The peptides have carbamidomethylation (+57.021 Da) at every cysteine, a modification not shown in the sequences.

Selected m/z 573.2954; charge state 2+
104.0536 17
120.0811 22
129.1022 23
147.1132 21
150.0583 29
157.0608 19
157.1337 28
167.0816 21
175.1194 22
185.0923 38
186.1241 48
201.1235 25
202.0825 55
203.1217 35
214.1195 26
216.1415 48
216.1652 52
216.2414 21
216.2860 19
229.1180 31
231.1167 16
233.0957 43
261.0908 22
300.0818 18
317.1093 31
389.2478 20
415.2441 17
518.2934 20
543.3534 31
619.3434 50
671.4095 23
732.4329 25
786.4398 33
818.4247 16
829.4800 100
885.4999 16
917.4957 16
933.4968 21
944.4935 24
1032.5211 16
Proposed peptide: SNDPLTETIR (confidence 99%)
Chemical formula: C47H80N14O19
Theoretical neutral mass: 1144.5724 Da
Precursor error: +3.3 ppm
Protein: Murinoglobulin-1 (Mug1, P28665)
Organism: Mus musculus
Neutral mass: 1144.576 Da
Peptide ends: one end was not made by the enzyme
Residues whose order the peaks leave open: S1-N2, T8-I9
Labelled peaks: 175.1194 (y1), 389.2478 (y3), 518.2934 (y4), 619.3434 (y5), 732.4329 (y6), 829.4800 (y7), 415.2441 (y7++), 202.0825 (b2), 317.1093 (b3), 300.0818 (b3-NH3)

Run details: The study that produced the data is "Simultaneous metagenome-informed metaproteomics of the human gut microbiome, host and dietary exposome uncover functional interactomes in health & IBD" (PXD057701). The study covers Homo sapiens and Mus musculus. Enzymatic digestion was performed using trypsin. Fragmentation | HCD.